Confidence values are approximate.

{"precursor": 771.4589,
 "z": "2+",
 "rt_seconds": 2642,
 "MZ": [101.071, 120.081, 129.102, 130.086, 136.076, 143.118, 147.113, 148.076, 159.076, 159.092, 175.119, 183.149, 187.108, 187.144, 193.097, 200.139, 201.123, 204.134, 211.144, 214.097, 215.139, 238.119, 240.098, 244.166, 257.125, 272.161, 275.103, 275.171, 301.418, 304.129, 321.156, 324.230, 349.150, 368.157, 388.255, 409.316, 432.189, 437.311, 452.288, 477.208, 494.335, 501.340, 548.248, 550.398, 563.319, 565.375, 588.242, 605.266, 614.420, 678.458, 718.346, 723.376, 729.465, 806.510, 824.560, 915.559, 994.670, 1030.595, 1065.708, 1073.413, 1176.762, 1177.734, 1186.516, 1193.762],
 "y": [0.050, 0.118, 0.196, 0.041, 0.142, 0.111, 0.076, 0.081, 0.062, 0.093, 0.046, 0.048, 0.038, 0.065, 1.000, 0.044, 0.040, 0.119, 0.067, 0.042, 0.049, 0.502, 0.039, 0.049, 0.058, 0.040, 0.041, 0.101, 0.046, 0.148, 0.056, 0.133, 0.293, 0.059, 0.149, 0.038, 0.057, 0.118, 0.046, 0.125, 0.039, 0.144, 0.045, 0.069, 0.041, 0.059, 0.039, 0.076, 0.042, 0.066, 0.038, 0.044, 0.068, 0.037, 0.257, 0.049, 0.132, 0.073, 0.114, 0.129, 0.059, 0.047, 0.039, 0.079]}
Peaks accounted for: {"101.071": "Q immonium", "129.102": "y1-H2O", "130.086": "y1-NH3", "136.076": "Y immonium", "147.113": "y1", "183.149": "int(LP-CO)", "187.108": "y2-NH3", "193.097": "a1", "204.134": "y2", "211.144": "int(LP)", "257.125": "int(QQ)", "275.171": "y3", "321.156": "a2", "324.230": "int(LPL)", "349.150": "b2", "388.255": "y4", "437.311": "int(LPLI)", "477.208": "b3", "501.340": "y5", "548.248": "b4", "550.398": "int(PLIIL)", "588.242": "b5-NH3", "605.266": "b5", "614.420": "y6", "718.346": "b6", "824.560": "y8", "994.670": "y10", "1065.708": "y11", "1193.762": "y12"}
Rank 1: [Carbamidomethyl]-YQQAGLPLIILAGK - leaning
Neutral mass: 1540.903 Da

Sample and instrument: Taxon: Equus caballus. Enzymatic digestion was performed using trypsin. Instrument: Q Exactive HF; fragmentation: HCD.